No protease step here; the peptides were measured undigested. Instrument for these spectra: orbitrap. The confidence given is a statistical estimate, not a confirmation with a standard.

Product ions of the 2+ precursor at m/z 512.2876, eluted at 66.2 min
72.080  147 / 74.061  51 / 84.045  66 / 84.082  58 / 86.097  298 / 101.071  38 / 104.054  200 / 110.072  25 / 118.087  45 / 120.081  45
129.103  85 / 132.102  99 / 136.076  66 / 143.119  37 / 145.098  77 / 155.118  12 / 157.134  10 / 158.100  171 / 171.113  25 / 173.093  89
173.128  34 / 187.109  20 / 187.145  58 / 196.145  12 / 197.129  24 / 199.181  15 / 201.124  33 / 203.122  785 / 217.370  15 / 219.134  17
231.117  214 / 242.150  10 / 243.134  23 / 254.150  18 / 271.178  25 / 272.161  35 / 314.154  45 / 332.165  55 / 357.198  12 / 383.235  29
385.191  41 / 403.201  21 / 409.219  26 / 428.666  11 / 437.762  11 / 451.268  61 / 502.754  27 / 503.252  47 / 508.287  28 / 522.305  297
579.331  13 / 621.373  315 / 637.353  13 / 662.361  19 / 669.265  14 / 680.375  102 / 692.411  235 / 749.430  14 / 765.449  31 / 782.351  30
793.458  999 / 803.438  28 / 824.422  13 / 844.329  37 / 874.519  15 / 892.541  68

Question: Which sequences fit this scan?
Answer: MVTAVAYRL (very high, 99%)

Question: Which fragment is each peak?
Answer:
ion	m/z
y1	132.102
y3	451.268
y4	522.305
y5	621.373
y6	692.411
y7	793.458
b2	231.117
b3	332.165
b4	403.201
y2-NH3	271.178
y8-H2O	874.519
y8-H2O++	437.762
b3-H2O	314.154
b4-H2O	385.191
a2	203.122
int(AV-CO)	143.119
int(TA-CO)	145.098
int(AV)	171.113
int(TA)	173.093
int(VT-CO)	173.128
int(VT)	201.124
int(AVA)	242.150
int(VTA-H2O)	254.150
int(VTA)	272.161
Imm-V	72.080
Imm-T	74.061
Imm-L/I	86.097
Imm-M	104.054
Imm-Y	136.076

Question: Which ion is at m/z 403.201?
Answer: Peak m/z 403.201 -> b4: the first 4 residues (MVTA), charge 1+.

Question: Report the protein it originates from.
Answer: Hexokinase-1 (HK1, P19367), residues 455 to 463; the same sequence is also encoded elsewhere (other genes: 1).